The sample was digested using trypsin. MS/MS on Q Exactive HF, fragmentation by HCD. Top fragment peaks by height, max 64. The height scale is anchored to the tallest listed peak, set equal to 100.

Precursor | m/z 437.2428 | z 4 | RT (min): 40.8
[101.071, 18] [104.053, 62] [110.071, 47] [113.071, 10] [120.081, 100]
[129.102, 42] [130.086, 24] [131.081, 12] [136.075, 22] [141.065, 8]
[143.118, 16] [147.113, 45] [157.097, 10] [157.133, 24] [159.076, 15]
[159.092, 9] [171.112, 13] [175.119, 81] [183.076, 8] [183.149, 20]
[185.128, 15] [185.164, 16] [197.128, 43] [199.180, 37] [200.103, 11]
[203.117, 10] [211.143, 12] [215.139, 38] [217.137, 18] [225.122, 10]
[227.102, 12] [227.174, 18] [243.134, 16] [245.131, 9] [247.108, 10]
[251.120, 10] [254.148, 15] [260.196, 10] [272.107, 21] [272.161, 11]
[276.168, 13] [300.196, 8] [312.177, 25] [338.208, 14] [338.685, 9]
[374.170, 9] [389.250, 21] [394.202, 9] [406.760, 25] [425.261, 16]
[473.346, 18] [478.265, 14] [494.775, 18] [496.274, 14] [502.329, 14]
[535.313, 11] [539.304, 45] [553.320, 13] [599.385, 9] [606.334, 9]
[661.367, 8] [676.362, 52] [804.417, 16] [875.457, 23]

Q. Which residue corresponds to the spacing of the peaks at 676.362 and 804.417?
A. A gap of 128.055 fits glutamine (Q), residue mass 128.059.

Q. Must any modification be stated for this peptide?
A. Negative.

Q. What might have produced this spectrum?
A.
#1 ELLGTMLLAQHNLHR (0.99)

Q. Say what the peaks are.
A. 175.119 (y1 +R), 312.177 (y2 +H), 425.261 (y3 +L), 539.304 (y4 +N), 676.362 (y5 +H), 338.685 (y5++), 804.417 (y6 +Q), 875.457 (y7 +A), 494.775 (y8++ +L), 243.134 (b2 +EL), 394.202 (y6-NH3++), 225.122 (b2-H2O), 338.208 (b3-H2O), 496.274 (b5-H2O), 215.139 (a2), 254.148 (LGT-H2O internal), 272.161 (LGT internal), 101.071 (Imm-Q), 104.053 (Imm-M), 110.071 (Imm-H)

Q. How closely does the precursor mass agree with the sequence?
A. Taking 437.2424 as the calculated m/z, the error equals +0.8 ppm.

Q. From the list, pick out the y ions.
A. y1, y2, y3, y4, y5, y6, y7 and y8.

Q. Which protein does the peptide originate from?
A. tRNA-guanine(15) transglycosylase-like domain-containing protein (PCOR1329_LOCUS78587, A0ABN9XTI3, Prorocentrum cordatum), residues 411 to 425.

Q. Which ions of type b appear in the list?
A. b2.